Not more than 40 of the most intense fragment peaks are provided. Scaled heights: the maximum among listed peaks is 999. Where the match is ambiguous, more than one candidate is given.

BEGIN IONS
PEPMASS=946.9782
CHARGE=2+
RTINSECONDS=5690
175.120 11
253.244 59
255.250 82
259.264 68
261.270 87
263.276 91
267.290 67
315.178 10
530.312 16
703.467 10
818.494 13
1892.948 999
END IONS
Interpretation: (tmtpro)-SLVVDEGEDDLGQGR 0.90
Mods: a TMTpro tag on the N-terminus
Molecular formula: C72[13C]7H130N20[15N]2O31
Theoretical neutral mass: 1891.9448 Da
Intensity explained: 69%
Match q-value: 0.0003
Order taken from the database: S1-V4, E6-D10, L11-G14
Peaks accounted for: 175.120 y1 | 530.312 y5 | 703.467 b4 | 818.494 b5 | 1892.948 precursor

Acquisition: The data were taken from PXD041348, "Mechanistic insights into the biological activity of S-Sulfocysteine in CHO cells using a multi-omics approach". This sample is of Cricetulus griseus origin. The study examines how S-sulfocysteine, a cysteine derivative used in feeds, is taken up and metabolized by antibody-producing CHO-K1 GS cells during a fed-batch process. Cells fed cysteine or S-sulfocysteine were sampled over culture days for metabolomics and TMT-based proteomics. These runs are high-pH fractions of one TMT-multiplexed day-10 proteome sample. Sample details: run type: fraction series; strain: CHO-K1 GS; material: cells; extract: tryptic peptides, high pH reversed-phase fraction; fraction: fraction 1. The peptides come from proteins digested with trypsin. Instrument for these spectra: timsTOF Pro.